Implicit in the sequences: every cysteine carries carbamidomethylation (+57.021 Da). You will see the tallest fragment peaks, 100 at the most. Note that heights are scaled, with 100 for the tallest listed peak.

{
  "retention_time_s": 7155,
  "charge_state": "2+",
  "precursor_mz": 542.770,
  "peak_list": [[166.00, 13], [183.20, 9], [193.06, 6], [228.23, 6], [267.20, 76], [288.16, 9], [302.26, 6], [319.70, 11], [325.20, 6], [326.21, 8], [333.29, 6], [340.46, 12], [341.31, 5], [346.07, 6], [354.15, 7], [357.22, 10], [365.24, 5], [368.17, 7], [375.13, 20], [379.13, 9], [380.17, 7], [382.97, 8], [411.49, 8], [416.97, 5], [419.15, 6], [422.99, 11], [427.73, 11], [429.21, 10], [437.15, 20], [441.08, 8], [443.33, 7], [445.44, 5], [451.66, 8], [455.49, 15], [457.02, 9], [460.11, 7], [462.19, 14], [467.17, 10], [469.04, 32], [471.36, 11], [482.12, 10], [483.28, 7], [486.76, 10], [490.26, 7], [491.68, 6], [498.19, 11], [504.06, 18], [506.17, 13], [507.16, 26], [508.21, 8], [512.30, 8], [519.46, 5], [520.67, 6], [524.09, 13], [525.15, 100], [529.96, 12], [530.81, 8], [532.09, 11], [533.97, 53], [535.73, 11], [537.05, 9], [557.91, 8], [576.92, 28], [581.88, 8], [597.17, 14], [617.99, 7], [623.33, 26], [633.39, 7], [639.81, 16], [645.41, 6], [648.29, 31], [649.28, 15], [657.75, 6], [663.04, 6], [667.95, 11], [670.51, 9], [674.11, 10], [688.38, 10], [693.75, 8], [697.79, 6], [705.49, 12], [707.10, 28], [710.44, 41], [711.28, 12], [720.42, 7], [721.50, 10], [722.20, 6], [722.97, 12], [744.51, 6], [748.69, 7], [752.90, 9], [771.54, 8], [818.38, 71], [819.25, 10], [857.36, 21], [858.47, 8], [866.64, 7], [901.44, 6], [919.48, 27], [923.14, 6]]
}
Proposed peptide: AGVFSDAGLTF
Assignment confidence: 99%
Modified residues: none | Molecular formula: C50H73N11O16 | Intensity explained: 37% | Taxon: Homo sapiens | Residues whose order the peaks leave open: A1-V3, D6-A7
Marked peaks: [(166.00, "y1"), (228.23, "b3"), (267.20, "y2"), (357.22, "b4-H2O"), (375.13, "b4"), (419.15, "y4-H2O"), (437.15, "y4"), (462.19, "b5"), (490.26, "y5-H2O"), (533.97, "prec-H2O^2+"), (623.33, "y6"), (648.29, "b7"), (649.28, "b7 iso1"), (705.49, "b8"), (710.44, "y7"), (711.28, "y7 iso1"), (818.38, "b9"), (819.25, "b9 iso1"), (857.36, "y8"), (858.47, "y8 iso1"), (901.44, "b10-H2O"), (919.48, "b10")]

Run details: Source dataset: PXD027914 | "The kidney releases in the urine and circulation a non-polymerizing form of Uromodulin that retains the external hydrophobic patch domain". Taxonomy: Homo sapiens. Proteolytic enzyme: chymotrypsin. Fragmentation by CID. Low-resolution MS/MS; allow 0.5 m/z on fragment masses.